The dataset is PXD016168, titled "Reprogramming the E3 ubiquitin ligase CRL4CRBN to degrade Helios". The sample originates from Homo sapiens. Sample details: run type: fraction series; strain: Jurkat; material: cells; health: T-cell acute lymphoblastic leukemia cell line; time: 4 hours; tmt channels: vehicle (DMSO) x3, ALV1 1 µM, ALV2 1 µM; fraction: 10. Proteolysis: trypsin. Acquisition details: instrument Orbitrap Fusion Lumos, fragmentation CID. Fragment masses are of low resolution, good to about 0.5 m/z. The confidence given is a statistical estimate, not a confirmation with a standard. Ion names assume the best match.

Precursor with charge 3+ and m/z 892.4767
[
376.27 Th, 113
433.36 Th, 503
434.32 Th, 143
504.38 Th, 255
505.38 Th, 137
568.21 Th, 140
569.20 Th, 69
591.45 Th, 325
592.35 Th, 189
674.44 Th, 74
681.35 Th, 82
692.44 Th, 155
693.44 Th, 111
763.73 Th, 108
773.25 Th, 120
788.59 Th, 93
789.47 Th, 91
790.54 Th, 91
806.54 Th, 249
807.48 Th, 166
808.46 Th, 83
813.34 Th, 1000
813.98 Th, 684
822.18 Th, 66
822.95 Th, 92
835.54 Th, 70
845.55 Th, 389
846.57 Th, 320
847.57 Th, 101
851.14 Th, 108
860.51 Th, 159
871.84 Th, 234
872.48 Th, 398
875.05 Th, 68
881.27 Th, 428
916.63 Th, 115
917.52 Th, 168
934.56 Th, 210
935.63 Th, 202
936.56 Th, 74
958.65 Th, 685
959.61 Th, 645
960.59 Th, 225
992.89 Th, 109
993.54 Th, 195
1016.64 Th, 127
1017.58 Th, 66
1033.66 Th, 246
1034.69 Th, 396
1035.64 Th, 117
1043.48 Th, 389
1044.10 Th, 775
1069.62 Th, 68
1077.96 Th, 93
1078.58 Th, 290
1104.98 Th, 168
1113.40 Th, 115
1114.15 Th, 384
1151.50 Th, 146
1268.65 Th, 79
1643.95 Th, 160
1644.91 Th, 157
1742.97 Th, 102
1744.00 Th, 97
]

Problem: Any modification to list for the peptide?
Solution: Yes. On the peptide: a TMT 6/10/11-plex tag on the N-terminus and a TMT 6/10/11-plex tag on K21.

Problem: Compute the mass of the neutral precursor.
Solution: 2674.408 Da, from (m/z − 1.00728) × 3.

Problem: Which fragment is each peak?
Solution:
y1 376.27
y2 433.36
y2 M+1 434.32
y3 504.38
y4 591.45
y5-H2O 674.44
y5 692.44
y6-H2O 788.59
y6 806.54
y6 M+1 807.48
b13 2+ 822.18
b6 845.55
b14 2+ 871.84
y7-NH3 917.52
y7 934.56
b7 958.65
b16 2+ 992.89
y8-NH3 1016.64
y8-NH3 M+1 1017.58
y8 1033.66
b17 2+ 1043.48
b19-H2O 2+ 1113.40

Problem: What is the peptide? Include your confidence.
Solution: [TMT6plex]-SAENTILPEEETVVQNTSAGK[TMT6plex]
Certainty: very high, 99%

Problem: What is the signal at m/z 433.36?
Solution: The signal at m/z 433.36 is annotated y2: the last 2 residues (GK), charge 1+.

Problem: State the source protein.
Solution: Kinesin-like protein KIF14 (KIF14, Q15058), residues 329 to 349.

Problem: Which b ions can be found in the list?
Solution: b6, b7, b13, b14, b16 and b17.

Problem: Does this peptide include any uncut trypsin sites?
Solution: Zero missed sites.